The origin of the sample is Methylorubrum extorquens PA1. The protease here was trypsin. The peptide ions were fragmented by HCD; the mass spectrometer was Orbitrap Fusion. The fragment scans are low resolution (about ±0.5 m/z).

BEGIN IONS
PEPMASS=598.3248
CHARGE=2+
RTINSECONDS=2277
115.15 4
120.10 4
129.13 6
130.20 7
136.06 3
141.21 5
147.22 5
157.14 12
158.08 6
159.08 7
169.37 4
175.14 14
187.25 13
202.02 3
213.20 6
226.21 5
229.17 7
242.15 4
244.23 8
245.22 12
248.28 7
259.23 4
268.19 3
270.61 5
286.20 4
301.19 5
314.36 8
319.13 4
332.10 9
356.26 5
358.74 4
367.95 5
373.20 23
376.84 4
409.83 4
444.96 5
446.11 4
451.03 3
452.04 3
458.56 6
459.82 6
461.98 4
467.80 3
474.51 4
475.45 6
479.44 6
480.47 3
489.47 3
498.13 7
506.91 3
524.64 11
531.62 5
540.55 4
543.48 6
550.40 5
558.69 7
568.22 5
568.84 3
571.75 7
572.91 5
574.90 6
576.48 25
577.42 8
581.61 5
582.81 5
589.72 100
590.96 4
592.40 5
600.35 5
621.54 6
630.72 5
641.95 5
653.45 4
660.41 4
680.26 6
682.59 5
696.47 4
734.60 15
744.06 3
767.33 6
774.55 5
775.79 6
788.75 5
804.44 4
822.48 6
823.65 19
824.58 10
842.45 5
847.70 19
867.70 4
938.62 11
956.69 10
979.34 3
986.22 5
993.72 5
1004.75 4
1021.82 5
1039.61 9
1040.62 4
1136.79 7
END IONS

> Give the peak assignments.
120.10: F immonium
129.13: a1
157.14: y1-H2O
175.14: y1
244.23: y2-H2O
245.22: y2-NH3
356.26: b3-NH3
373.20: b3
589.72: precursor-H2O(2+)
621.54: b5
734.60: b6
823.65: y7
824.58: y7 isotope
847.70: b7
938.62: y8
1039.61: y9
1040.62: y9 isotope

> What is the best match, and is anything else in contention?
RTDTFILSSR [secure, 99%]

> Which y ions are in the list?
y1, y7, y8 and y9.

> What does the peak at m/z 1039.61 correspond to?
m/z 1039.61: y9, the last 9 residues (TDTFILSSR), charge 1+.

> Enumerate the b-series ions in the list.
b3, b5, b6 and b7.